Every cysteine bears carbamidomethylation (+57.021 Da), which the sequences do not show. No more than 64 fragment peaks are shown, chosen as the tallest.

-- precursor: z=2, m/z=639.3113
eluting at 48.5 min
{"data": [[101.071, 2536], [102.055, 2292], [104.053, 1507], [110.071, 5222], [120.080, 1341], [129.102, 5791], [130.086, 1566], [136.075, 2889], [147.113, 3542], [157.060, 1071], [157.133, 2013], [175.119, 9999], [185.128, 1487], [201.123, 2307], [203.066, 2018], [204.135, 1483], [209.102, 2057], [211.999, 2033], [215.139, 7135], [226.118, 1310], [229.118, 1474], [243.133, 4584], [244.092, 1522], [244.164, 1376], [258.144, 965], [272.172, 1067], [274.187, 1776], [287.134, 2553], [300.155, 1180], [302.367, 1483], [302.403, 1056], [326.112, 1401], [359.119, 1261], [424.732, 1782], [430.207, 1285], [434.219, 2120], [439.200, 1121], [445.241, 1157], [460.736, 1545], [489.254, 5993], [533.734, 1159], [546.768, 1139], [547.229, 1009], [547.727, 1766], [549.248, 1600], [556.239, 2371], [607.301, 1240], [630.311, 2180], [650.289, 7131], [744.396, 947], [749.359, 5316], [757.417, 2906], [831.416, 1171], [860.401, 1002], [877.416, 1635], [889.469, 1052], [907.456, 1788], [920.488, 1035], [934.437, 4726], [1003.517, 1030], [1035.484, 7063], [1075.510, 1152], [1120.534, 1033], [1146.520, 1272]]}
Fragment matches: Q immonium = 101.071; E immonium = 102.055; y1 = 175.119; int VT = 201.123; a2 = 215.139; b2 = 243.133; y2 = 274.187; int TGQ = 287.134; y7-H2O^2+ = 430.207; y3 = 434.219; y4 = 549.248; y5 = 650.289; y6 = 749.359; y7 = 877.416; y8 = 934.437; y9 = 1035.484; y10-H2O = 1146.520
Best candidate: LETGQVTDCVR (confidence 0.99)
Elemental formula: C51H88N16O20S
Precursor mass error: -0.1 ppm
Matched intensity: 44%
Residues the ladder does not order: L1-E2

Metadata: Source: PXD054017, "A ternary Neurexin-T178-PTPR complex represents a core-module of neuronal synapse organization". The study covers Mus musculus and Rattus norvegicus. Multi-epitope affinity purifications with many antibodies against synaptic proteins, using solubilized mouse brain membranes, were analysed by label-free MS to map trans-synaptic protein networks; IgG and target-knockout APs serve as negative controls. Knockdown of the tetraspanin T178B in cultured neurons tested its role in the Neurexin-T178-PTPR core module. Recorded for this sample: material: brain membrane fraction; treatment: none (input membranes); method: Q Exactive HF-X, HCD top25. The digest was prepared with trypsin. Fragmentation technique: HCD.